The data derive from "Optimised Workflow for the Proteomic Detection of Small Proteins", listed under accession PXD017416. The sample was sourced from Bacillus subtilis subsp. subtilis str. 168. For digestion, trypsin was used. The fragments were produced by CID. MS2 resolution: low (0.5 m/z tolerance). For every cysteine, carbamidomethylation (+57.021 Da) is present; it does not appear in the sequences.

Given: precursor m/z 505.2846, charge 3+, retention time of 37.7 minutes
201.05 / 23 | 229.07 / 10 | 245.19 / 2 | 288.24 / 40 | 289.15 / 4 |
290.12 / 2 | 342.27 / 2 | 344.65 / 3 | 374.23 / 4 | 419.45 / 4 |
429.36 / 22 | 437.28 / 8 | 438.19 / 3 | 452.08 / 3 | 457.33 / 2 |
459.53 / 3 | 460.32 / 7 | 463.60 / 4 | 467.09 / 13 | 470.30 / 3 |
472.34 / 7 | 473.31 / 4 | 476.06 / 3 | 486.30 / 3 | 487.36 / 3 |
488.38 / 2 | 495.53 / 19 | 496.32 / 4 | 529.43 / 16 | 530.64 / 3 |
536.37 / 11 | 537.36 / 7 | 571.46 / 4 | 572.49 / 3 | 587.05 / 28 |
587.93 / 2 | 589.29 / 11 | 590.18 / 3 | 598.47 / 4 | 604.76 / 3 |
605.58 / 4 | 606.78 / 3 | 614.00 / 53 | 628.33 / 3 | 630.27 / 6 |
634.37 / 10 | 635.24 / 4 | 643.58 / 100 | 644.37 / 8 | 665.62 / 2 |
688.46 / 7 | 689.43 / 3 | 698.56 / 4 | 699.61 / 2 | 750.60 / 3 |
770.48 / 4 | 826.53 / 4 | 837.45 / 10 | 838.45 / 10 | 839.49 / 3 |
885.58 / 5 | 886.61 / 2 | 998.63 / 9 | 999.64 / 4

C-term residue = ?
Arginine, symbol R.

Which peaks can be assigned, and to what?
y2 +LR at 288.24, y4 +GD at 460.32, y5 +E at 589.29, y6 +V at 688.46, y9++ +KLK at 529.43, y10++ +D at 587.05, y11++ +I at 643.58, y12+++ +I at 467.09, b2 +DI at 229.07, b3 +I at 342.27, b4 +D at 457.33, b6 +KL at 698.56, b7 +K at 826.53, b11++ at 614.00, y11-H2O++ at 634.37, a2 at 201.05, y5 isotope at 590.18, y6 isotope at 689.43

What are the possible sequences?
DIIDKLKVEGDLR
Posterior probability: 0.99

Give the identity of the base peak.
The peak at m/z 643.58 comes from y11++, that is, the last 11 residues (IDKLKVEGDLR), charge 2+.